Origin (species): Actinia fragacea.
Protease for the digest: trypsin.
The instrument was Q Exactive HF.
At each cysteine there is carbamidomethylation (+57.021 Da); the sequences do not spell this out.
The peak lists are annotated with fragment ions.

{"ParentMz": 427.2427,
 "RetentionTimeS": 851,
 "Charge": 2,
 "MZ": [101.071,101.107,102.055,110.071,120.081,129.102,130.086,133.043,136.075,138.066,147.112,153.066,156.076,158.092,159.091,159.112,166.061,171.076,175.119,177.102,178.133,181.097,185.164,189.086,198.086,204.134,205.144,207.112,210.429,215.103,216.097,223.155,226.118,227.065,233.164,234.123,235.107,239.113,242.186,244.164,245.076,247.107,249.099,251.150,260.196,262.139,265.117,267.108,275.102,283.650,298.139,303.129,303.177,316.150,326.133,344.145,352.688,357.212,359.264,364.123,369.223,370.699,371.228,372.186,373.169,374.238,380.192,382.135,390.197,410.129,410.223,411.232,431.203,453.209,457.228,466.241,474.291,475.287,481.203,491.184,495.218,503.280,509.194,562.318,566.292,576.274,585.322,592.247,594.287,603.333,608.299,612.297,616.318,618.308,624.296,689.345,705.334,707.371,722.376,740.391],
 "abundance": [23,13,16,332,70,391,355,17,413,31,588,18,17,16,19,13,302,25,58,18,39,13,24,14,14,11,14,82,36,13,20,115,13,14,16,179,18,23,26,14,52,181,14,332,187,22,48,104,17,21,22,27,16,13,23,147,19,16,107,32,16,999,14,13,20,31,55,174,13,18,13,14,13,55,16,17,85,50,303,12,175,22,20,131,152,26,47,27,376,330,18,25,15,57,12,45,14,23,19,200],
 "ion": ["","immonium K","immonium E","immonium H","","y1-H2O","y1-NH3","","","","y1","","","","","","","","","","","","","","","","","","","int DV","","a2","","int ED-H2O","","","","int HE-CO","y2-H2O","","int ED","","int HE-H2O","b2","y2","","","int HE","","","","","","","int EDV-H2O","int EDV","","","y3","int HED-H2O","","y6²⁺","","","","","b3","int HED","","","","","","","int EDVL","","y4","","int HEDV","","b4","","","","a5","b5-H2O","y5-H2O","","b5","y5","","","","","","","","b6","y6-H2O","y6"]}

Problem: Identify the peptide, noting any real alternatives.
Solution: IHEDVLK (prob. 99%)

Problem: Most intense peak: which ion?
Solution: m/z 370.699 is labelled y6²⁺, which refers to the last 6 residues (HEDVLK), charge 2+.

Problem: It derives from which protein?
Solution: Myosin regulatory light chain 12B-like (LOC116293213, A0A6P8HJB2, Actinia tenebrosa), residues 222 to 228 (shared; other genes: 1).

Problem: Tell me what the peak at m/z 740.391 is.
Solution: The peak at m/z 740.391 comes from y6, that is, the last 6 residues (HEDVLK), charge 1+.

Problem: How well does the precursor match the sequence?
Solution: Expected m/z 427.2425; deviation +0.4 ppm.